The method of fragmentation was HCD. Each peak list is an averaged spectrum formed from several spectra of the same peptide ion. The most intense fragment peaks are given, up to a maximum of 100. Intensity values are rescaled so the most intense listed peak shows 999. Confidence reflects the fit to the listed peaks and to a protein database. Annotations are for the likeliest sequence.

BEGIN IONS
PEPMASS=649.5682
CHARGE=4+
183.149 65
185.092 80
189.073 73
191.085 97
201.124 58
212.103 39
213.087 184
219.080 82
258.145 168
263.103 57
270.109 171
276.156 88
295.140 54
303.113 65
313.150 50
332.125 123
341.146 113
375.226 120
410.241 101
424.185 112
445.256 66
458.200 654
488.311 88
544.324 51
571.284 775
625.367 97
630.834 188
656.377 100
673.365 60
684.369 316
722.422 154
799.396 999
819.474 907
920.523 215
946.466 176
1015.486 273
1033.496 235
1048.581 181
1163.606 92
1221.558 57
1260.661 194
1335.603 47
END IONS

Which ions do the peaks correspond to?
276.16: y2 +EK
375.23: y3 +V
488.31: y4 +I
625.37: y5 +H
722.42: y6 +P
819.47: y7 +P
410.24: y7 2+
920.52: y8 +T
1048.58: y10 +GA
1163.61: y11 +D
1260.66: y12 +P
630.83: y12 2+
458.20: b4
571.28: b5 +I
684.37: b6 +I
799.40: b7 +D
946.47: b8 +F
1033.50: b9 +S
1221.56: b11 +MG
1335.60: b12 +N
258.15: y2-H2O
1015.49: b9-H2O
656.38: a6
185.09: internal PD-CO
189.07: internal MG
191.09: internal SM-CO
212.10: internal NP
213.09: internal PD
219.08: internal SM
263.10: internal DF
270.11: internal PDG
303.11: internal MGN
341.15: internal PDGA
445.26: internal PPHI
544.32: internal PPHIV
673.37: internal PPHIVE

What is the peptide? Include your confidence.
RGEDIIDFSMGNPDGATPPHIVEK
ID confidence: 0.99